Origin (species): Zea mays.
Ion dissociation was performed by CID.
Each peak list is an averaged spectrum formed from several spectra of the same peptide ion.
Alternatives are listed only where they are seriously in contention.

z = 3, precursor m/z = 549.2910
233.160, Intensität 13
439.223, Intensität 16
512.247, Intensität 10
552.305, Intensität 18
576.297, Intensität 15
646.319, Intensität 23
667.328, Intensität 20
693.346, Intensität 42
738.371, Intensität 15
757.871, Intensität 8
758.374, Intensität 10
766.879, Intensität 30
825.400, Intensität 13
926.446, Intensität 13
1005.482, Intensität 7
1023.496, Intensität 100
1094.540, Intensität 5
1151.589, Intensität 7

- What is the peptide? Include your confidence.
  LFSFKPTSADITYR
Confidence: 99%

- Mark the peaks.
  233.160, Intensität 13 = a2
439.223, Intensität 16 = y3
512.247, Intensität 10 = y9(2+)
552.305, Intensität 18 = y4
576.297, Intensität 15 = y10(2+)
646.319, Intensität 23 = b12-NH3(2+)
667.328, Intensität 20 = y5
693.346, Intensität 42 = y12(2+)
738.371, Intensität 15 = y6
757.871, Intensität 8 = y13-H2O(2+)
758.374, Intensität 10 = y13-NH3(2+)
766.879, Intensität 30 = y13(2+)
825.400, Intensität 13 = y7
926.446, Intensität 13 = y8
1005.482, Intensität 7 = y9-H2O
1023.496, Intensität 100 = y9
1094.540, Intensität 5 = b10
1151.589, Intensität 7 = y10

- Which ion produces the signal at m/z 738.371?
  The peak at m/z 738.371 belongs to y6, i.e. the last 6 residues (ADITYR), charge 1+.

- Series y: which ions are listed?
  y3, y4, y5, y6, y7, y8, y9, y10, y12 and y13.

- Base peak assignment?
  The peak at m/z 1023.496 is assigned to y9, which represents the last 9 residues (PTSADITYR), charge 1+.

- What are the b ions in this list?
  b10.